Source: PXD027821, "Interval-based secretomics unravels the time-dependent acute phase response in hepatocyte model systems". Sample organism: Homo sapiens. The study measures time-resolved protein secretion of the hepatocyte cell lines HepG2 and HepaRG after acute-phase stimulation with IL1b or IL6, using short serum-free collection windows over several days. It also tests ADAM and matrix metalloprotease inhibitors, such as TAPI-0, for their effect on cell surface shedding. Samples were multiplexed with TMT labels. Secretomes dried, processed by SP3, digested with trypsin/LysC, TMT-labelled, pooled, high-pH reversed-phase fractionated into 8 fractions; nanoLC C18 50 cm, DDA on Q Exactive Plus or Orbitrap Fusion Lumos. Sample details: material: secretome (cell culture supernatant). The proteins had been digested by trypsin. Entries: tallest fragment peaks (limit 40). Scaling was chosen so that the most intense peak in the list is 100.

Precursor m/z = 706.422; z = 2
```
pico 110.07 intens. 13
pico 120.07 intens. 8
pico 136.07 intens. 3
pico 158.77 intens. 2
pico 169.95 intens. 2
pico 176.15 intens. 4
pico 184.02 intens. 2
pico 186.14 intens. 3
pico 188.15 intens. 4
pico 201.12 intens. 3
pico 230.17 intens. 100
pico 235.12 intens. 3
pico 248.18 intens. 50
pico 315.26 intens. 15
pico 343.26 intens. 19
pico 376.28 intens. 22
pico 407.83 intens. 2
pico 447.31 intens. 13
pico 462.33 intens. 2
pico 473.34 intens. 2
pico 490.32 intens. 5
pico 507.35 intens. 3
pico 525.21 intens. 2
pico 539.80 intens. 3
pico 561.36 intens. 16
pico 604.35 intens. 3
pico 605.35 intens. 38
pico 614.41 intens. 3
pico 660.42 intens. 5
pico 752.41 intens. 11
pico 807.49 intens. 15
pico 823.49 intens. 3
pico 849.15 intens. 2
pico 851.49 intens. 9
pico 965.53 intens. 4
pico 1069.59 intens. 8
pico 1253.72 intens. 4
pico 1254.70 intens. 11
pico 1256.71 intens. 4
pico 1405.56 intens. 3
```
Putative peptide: (tmt)-LFDFVNAK(tmt)
Estimated confidence: very strong, 99%
Chemical formula: C62[13C]8H108N12[15N]2O16 | Theoretical neutral mass: 1410.8277 Da | Matched intensity: 68% | Bonds covered: 7 of 7 | Neutral mass: 1410.829 Da | Residues the ladder does not order: none
Fragment assignments:
376.28 y1
447.31 y2
561.36 y3
660.42 y4
807.49 y5
1069.59 y7
343.26 b1
490.32 b2
605.35 b3
752.41 b4
851.49 b5
965.53 b6
315.26 a1
462.33 a2
823.49 a5
230.17 tag ion